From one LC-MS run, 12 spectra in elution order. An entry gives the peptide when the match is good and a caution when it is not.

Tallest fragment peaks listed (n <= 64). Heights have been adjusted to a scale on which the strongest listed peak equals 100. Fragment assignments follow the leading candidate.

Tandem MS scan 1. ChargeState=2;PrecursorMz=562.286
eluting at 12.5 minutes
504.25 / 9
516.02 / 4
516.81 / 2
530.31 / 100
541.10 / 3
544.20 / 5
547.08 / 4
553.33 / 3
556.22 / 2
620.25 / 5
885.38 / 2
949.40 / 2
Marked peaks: 504.25 y4 | 544.20 y5-NH3 | 553.33 precursor-H2O²⁺ | 620.25 b4 | 949.40 b7
Best hit: [+229.1629]-GM[+15.9949]EGSLER 0.90
Calculated monoisotopic mass: 1122.5542 Da | Intensity explained: 17% | From protein: Zinc finger protein 438 (ZNF438, Q7Z4V0)

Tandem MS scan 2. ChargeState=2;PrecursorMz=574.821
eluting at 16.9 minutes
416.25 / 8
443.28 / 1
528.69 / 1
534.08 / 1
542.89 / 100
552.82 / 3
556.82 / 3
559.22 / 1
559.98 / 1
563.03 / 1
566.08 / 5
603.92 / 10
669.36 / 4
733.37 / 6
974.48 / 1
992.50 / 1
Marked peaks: 416.25 y3 | 566.08 precursor-H2O²⁺ | 733.37 b4 | 974.48 b6
Best hit: [+229.1629]-QIM[+15.9949]DQLR 0.75 / none of these 0.25

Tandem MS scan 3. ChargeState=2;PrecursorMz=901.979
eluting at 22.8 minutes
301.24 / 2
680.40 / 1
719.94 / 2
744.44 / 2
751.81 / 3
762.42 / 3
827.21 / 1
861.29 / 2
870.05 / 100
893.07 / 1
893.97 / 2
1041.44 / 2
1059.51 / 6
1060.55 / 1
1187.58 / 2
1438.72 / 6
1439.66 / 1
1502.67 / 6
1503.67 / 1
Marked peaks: 301.24 b1 | 751.81 y13²⁺ | 762.42 y6 | 1059.51 y9 | 1060.55 y9 M+1 | 1187.58 y10 | 1502.67 y13 | 1503.67 y13 M+1
Best hit: [+229.1629]-APAM[+15.9949]QPAEIQFAQR 0.90
Calculated monoisotopic mass: 1801.9348 Da | Intensity explained: 17% | From protein: Ribosomal RNA processing protein 1 homolog B (RRP1B, Q14684)

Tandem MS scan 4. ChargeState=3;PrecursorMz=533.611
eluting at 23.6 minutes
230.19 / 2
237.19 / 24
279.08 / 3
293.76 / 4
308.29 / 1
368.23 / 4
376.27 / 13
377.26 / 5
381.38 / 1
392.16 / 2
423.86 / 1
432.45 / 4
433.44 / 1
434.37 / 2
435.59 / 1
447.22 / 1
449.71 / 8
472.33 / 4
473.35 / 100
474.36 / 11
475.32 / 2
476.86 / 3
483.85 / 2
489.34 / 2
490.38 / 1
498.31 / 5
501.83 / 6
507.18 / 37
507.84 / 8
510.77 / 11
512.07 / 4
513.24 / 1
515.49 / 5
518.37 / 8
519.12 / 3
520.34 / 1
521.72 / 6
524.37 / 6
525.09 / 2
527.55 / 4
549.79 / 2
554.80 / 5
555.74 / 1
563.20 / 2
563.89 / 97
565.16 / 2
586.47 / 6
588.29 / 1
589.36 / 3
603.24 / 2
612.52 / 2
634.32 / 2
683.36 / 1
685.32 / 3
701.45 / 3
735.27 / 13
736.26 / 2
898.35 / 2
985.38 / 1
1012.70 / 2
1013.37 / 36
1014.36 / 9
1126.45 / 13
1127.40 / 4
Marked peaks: 237.19 y2²⁺ or b3²⁺ | 293.76 y3²⁺ | 368.23 b5²⁺ | 376.27 y1 | 449.71 b6²⁺ | 473.35 y2 | 474.36 y2 M+1 | 507.18 b7²⁺ | 563.89 y7²⁺ or b8²⁺ | 586.47 y3 | 603.24 b9-H2O²⁺ | 701.45 y4 | 735.27 b5 | 736.26 b5 M+1 | 898.35 b6 | 1013.37 b7 | 1014.36 b7 M+1 | 1126.45 b8 or y7
Best hit: [+229.1629]-GDADM[+15.9949]YDLPK[+229.1629] 0.99
Calculated monoisotopic mass: 1597.8064 Da | Intensity explained: 73% | From protein: Emerin (EMD, P50402)

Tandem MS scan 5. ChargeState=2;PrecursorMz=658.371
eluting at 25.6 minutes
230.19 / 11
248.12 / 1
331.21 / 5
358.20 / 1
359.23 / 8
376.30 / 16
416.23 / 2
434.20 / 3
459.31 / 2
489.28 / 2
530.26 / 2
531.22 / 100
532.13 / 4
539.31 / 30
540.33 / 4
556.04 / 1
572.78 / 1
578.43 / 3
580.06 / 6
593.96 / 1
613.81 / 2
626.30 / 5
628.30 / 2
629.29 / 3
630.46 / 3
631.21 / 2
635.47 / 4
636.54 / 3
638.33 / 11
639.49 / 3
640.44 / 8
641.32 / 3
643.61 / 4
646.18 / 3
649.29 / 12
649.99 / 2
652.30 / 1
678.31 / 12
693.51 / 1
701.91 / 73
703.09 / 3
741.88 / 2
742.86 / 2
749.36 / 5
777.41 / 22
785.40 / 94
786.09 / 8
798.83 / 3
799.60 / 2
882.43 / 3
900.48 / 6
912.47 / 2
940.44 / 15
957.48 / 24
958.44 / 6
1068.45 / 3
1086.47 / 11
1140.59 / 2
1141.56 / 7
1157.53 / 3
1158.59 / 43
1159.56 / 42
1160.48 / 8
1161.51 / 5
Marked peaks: 331.21 a1 | 358.20 y1-H2O | 359.23 b1 | 376.30 y1 | 416.23 b2 | 531.22 b3 | 532.13 b3 M+1 | 539.31 y2 | 540.33 y2 M+1 | 638.33 y3 | 639.49 y3 M+1 | 649.29 precursor-H2O²⁺ | 678.31 b4 | 749.36 a5 | 777.41 b5 | 785.40 y4 | 882.43 y5-H2O | 900.48 y5 | 940.44 b6 | 957.48 y6 | 958.44 y6 M+1
Best hit: [+229.1629]-EGDFVYK[+229.1629] 0.99
Calculated monoisotopic mass: 1314.7225 Da | Intensity explained: 56% | From protein: SAM and SH3 domain-containing protein 1 (SASH1, O94885)

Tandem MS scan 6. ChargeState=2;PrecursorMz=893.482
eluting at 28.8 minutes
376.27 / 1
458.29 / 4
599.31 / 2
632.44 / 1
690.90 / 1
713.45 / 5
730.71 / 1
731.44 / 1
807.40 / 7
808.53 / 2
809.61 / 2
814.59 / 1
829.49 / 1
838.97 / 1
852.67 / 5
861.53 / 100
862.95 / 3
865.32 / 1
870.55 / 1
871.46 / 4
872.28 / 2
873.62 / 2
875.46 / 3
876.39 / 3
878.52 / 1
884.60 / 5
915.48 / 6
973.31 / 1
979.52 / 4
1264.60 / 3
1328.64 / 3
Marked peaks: 376.27 y1 | 458.29 b2 | 632.44 y3 | 713.45 y4-H2O | 731.44 y4 | 807.40 b5 | 808.53 b5 M+1 | 861.53 y5-NH3 | 884.60 precursor-H2O²⁺ | 979.52 y6 | 1264.60 b9-H2O | 1328.64 y9
Best hit: [+229.1629]-LDFSDTM[+15.9949]VQQK[+229.1629] 0.99
Calculated monoisotopic mass: 1784.9384 Da | Intensity explained: 76% | From protein: Serine/threonine-protein kinase N2 (PKN2, Q16513)

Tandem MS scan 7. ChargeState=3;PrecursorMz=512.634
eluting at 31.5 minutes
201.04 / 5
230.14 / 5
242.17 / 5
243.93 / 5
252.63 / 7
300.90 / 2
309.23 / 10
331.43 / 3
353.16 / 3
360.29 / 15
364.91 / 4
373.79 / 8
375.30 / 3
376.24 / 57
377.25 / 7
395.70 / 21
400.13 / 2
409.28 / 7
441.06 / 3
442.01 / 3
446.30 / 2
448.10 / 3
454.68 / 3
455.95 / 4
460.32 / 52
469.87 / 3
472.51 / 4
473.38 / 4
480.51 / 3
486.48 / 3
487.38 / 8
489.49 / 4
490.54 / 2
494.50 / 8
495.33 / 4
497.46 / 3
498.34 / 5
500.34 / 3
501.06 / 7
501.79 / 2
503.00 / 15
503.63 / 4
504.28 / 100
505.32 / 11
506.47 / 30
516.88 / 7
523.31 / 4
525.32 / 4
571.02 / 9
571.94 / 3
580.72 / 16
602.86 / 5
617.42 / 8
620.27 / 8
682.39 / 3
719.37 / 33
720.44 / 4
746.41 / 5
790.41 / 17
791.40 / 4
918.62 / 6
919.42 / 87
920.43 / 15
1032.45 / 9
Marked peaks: 252.63 y2²⁺ | 309.23 y3²⁺ | 360.29 b4²⁺ | 373.79 y4²⁺ | 376.24 y1 | 377.25 y1 M+1 | 395.70 b5²⁺ | 409.28 y5²⁺ | 460.32 b6²⁺ | 504.28 y2 | 505.32 y2 M+1 | 516.88 b7²⁺ | 617.42 y3 | 620.27 b3 | 719.37 b4 | 720.44 b4 M+1 | 746.41 y4 | 790.41 b5 | 791.40 b5 M+1 | 919.42 b6 | 920.43 b6 M+1 | 1032.45 b7
Best hit: [+229.1629]-ENFVAEIQK[+229.1629] 0.99
Calculated monoisotopic mass: 1534.8761 Da | Intensity explained: 69% | From protein: Histidine--tRNA ligase, mitochondrial (HARS2, P49590)

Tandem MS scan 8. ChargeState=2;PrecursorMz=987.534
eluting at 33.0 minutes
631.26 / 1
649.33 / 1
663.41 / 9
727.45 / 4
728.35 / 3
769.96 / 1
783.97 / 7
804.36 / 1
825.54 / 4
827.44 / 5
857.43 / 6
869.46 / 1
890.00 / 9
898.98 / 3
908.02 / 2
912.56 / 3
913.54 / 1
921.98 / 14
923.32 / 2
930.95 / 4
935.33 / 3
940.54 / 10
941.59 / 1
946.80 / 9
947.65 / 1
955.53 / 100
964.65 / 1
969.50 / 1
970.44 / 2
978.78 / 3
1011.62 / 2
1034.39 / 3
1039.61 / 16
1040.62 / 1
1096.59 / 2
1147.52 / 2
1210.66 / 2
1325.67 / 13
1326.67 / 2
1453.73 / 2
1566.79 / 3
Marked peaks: 663.41 b10²⁺ | 727.45 b11²⁺ | 728.35 b4 | 783.97 b12²⁺ | 827.44 b5 | 857.43 b13²⁺ | 912.56 a6 | 921.98 b14²⁺ | 935.33 y8 | 940.54 b6 | 941.59 b6 M+1 | 1011.62 a7 | 1034.39 y9 | 1039.61 b7 | 1040.62 b7 M+1 | 1096.59 b8 | 1210.66 b9 | 1325.67 b10 | 1326.67 b10 M+1 | 1453.73 b11 | 1566.79 b12
Best hit: [+229.1629]-RVNEVIVGNDQLM[+15.9949]EI 0.99
Calculated monoisotopic mass: 1973.0455 Da | Intensity explained: 42% | From protein: Translation initiation factor eIF2B subunit gamma (EIF2B3, Q9NR50)

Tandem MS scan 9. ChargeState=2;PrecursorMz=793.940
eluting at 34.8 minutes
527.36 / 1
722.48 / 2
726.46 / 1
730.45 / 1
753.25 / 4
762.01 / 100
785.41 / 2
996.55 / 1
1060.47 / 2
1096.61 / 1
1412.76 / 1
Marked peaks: 527.36 y5 | 1060.47 b7 | 1412.76 b11
Best hit: [+229.1629]-NM[+15.9949]GWNLVGPVVR 0.90
Calculated monoisotopic mass: 1585.8602 Da | Intensity explained: 4% | From protein: Glomulin (GLMN, Q92990)

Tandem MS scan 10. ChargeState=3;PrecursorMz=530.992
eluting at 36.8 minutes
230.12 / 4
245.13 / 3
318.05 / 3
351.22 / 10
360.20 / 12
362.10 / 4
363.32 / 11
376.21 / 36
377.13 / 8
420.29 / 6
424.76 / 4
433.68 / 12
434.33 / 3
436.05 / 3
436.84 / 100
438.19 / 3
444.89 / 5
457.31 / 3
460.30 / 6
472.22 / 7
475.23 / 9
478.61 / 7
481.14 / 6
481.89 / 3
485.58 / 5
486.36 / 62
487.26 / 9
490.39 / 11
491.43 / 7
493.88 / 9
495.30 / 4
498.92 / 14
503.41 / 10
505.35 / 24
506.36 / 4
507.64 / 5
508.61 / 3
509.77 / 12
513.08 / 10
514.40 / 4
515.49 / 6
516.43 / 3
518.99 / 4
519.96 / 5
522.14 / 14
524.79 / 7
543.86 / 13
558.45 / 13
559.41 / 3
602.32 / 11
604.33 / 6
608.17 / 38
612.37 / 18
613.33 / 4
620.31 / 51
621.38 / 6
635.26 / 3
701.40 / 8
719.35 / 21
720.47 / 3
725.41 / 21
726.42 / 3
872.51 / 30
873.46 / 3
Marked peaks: 360.20 y4²⁺ | 363.32 b5²⁺ | 376.21 y1 | 377.13 y1 M+1 | 433.68 y5²⁺ | 436.84 b6²⁺ | 486.36 b7²⁺ | 490.39 y6²⁺ | 505.35 y2 | 506.36 y2 M+1 | 543.86 b8²⁺ | 602.32 y3-H2O | 608.17 b9²⁺ | 612.37 b4 | 613.33 b4 M+1 | 620.31 y3 | 621.38 y3 M+1 | 719.35 y4 | 720.47 y4 M+1 | 725.41 b5 | 726.42 b5 M+1 | 872.51 b6 | 873.46 b6 M+1
Best hit: [+229.1629]-GIVILM[+15.9949]VDEK[+229.1629] 0.99
Calculated monoisotopic mass: 1589.9468 Da | Intensity explained: 66% | From protein: Exosome RNA helicase MTR4 (MTREX, P42285)

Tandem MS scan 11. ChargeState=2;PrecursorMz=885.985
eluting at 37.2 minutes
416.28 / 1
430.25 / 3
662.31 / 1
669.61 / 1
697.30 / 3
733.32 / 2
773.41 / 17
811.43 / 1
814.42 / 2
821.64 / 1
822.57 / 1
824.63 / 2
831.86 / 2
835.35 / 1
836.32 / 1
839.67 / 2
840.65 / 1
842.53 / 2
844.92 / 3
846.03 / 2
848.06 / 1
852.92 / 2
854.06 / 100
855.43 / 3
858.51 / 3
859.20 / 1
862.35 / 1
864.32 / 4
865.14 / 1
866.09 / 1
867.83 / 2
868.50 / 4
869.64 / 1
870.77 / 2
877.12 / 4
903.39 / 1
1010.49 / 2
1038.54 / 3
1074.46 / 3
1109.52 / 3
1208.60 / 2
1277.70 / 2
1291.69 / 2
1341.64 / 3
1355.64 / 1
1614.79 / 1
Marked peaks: 430.25 y4 | 697.30 y7 | 773.41 b5-NH3 | 868.50 y9 | 869.64 y9 M+1 | 877.12 precursor-H2O²⁺ | 1038.54 y11 | 1074.46 b8 | 1109.52 y12 | 1341.64 b11
Best hit: [+229.1629]-WM[+15.9949]VAGLGNPGLPGTR 0.90
Calculated monoisotopic mass: 1769.9450 Da | Intensity explained: 21% | From protein: Peptidyl-tRNA hydrolase (PTRH1, Q86Y79)

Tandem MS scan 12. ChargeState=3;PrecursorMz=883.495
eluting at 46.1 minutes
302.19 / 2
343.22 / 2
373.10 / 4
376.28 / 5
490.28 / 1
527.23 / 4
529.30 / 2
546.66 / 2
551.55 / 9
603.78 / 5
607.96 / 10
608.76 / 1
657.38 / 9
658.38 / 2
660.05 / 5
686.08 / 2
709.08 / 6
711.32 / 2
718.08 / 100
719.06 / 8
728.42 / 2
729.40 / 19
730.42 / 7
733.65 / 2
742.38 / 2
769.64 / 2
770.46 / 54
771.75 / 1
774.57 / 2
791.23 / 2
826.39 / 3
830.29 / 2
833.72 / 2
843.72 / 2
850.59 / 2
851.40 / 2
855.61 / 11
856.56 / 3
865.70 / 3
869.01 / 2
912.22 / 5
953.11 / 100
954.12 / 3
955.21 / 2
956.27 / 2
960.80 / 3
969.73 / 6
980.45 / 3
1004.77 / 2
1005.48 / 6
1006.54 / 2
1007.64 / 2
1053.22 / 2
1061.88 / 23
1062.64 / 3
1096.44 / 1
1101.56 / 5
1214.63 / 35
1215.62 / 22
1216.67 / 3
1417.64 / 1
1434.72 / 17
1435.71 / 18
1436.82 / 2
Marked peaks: 343.22 b1 | 376.28 y1 | 551.55 b9²⁺ | 607.96 b10²⁺ | 718.08 y10²⁺ | 729.40 b5 | 730.42 b5 M+1 | 912.22 y14²⁺ | 980.45 y6 | 1101.56 b9 | 1214.63 b10 | 1215.62 b10 M+1 | 1434.72 y10 | 1435.71 y10 M+1
Best hit: [+229.1629]-ILMAAPGM[+15.9949]AIPPFIM[+15.9949]NTLEK[+229.1629] 0.98
Calculated monoisotopic mass: 2647.4557 Da | Intensity explained: 45% | From protein: Sideroflexin-1 (SFXN1, Q9H9B4)

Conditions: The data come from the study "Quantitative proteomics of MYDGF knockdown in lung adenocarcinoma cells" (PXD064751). Species of origin: Homo sapiens. For digestion, trypsin was used. MS instrument: Orbitrap Fusion Lumos | fragmentation: CID. The fragment scans are low resolution (about ±0.5 m/z).